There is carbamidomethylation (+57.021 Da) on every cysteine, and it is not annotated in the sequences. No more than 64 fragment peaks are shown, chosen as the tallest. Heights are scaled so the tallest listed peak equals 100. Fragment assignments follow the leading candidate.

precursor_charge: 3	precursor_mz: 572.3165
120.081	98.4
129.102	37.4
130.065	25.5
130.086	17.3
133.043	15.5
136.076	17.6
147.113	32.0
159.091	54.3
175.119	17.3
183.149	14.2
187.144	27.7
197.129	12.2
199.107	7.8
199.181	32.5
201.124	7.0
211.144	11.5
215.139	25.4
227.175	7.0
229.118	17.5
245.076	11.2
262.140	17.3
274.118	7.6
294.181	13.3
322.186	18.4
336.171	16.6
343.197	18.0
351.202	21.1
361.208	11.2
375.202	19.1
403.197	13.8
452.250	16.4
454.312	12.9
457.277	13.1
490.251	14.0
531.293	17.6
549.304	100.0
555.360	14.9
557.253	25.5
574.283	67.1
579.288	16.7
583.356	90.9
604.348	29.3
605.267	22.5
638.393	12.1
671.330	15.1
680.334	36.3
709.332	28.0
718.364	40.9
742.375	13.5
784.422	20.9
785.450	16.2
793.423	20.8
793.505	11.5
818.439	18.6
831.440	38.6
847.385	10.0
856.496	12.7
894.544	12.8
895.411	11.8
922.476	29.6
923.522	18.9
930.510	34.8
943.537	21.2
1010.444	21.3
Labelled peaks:
y1 +R 175.119
y2 +F 322.186
y4 +QE 579.288
y5 +T 680.334
y6 +L 793.423
y7 +E 922.476
b4 454.312
b5 +E 583.356
b7 +PL 793.505
b2-NH3^2 120.081
a5 555.360
LTQ internal 343.197
Peptide: RVVVEPLELTQEFR
Reliability: fairly confident, 90%
Modified residues: none | Elemental formula: C77H127N21O23 | Precursor error: -8.0 ppm | Matched intensity: 25% | Backbone bonds with an ion: 8 of 13 | Source protein: NADH dehydrogenase [ubiquinone] iron-sulfur protein 3, mitochondrial (MEDL_313, A0A8S3PMQ7) | Residues: 219-232 | Precursor neutral mass: 1713.928 Da | Stretches of unproven order: R1-V4, P6-L7, Q11-E12
Looks chimeric with: TKTENPLVLIDEVDK, charge 3, m/z 571.98; its peaks: y1 147.113, y2 262.140, y3 361.208, y4 490.251, b5 574.283, y6 718.364, b7 784.422, y7 831.440, y8 930.510

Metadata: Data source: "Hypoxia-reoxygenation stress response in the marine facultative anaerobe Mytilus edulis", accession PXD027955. The sample was sourced from Mytilus edulis. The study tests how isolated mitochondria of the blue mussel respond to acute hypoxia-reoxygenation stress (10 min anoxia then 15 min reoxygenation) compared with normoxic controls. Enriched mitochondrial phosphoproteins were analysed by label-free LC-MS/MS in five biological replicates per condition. Recorded for this sample: material: digestive gland mitochondria; extract: phosphoprotein enrichment; treatment: normoxic control. The digestion used trypsin. Instrument of acquisition: Q Exactive.